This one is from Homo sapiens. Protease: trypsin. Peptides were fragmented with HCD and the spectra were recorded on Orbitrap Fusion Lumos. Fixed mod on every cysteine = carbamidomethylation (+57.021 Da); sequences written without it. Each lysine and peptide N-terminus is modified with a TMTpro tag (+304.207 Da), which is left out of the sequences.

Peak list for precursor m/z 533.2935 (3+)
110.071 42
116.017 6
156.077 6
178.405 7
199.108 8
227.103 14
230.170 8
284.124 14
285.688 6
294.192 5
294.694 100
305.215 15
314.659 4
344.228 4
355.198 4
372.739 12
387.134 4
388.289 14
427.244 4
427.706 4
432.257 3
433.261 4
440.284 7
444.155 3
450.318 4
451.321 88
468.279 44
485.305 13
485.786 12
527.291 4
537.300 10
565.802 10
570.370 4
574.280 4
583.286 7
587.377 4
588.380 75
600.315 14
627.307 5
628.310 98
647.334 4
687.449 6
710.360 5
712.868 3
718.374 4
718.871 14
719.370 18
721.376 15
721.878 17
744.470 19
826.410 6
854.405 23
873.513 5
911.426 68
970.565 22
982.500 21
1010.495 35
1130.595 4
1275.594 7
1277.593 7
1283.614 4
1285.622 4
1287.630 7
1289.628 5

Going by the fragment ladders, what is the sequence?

With a charge of 3+, the precursor at m/z 533.2935 amounts to 1596.859 Da as a neutral molecule.

y series from the C-terminal end, starting value H2O + H+ (19.018):
y1 451.321: +432.303 = K(+304.21)
y2 588.380: +137.059 = H
y3 687.449: +99.069 = V
y4 744.470: +57.021 = G
y5 873.513: +129.043 = E
y6 970.565: +97.052 = P
y7 1130.595: +160.030 = C(+57.02)
From the end of the y ladder to the whole peptide (MH+): 467.27 = Y with the terminal +304.21

b ladder from the N-terminus, baseline proton = 1.007:
b1 468.279: +467.272 = Y with the terminal +304.21
b2 628.310: +160.031 = C(+57.02)
b4 854.405: +226.095 = a gap that may be E + P (this step gives no order)
b5 911.426: +57.021 = G
b6 1010.495: +99.069 = V
Delta mass, final b ion to full peptide (MH+ minus water): 569.36 = a gap that may be H + K(+304.21) (this step gives no order)

The peptide comes out as YCPEGVHK, calculated mass 1596.858 Da.

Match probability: 99%
Ions assigned:
  451.321 y1
  588.380 y2
  294.694 y2^2
  687.449 y3
  344.228 y3^2
  744.470 y4
  372.739 y4^2
  873.513 y5
  970.565 y6
  485.786 y6^2
  1130.595 y7
  565.802 y7^2
  468.279 b1
  628.310 b2
  854.405 b4
  911.426 b5
  1010.495 b6
  574.280 b7^2
  570.370 y2-H2O
  440.284 a1
  600.315 a2
  826.410 a4
  982.500 a6
  527.291 precursor-H2O^3
  199.108 PE-CO internal
  227.103 PE internal
  284.124 PEG internal
  387.134 CPE internal
  444.155 CPEG internal
  110.071 imm. H
  305.215 whole tag